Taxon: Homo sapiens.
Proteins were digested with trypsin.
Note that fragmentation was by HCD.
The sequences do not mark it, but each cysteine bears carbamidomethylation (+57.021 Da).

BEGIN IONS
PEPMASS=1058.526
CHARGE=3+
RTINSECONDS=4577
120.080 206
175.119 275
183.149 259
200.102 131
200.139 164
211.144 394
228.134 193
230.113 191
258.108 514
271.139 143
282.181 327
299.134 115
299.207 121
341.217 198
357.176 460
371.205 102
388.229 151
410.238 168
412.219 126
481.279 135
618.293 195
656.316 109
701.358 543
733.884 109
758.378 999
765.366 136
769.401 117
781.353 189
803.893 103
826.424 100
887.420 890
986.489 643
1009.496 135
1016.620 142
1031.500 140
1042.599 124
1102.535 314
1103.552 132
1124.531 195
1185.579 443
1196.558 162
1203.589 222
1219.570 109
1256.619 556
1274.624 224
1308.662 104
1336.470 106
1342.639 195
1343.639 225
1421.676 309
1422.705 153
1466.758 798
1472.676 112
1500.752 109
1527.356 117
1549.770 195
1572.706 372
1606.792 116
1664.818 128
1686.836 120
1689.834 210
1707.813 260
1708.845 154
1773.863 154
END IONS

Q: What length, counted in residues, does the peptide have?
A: Its length is 29 residues.

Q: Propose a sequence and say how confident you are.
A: (carb)-DVVFNYLHATAFQGTPLAQAVEGPSENVR - 99%

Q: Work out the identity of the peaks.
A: y7 758.378, y8 887.420, y14 1466.758, y9 986.489, y12 1256.619, y6 701.358, b2 258.108, b3 357.176, y11 1185.579, internal-PL 211.144, internal-PLA 282.181, b9 1102.535, b12 1421.676, y1 175.119, b15 1707.813, internal-PL-CO 183.149, b11 1274.624, b10 1203.589, imm F 120.080, b5 618.293, b13 1549.770, a2 230.113, b6 781.353, internal-PLAQ 410.238, y3 388.229, internal-AQA 271.139, b8 1031.500, internal-PLAQA 481.279, internal-AQ 200.102, b14 1606.792, y14^2+ 733.884, b14^2+ 803.893, y3-NH3 371.205

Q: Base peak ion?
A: Ion y7 is the peak at m/z 758.378: the last 7 residues (GPSENVR), charge 1+.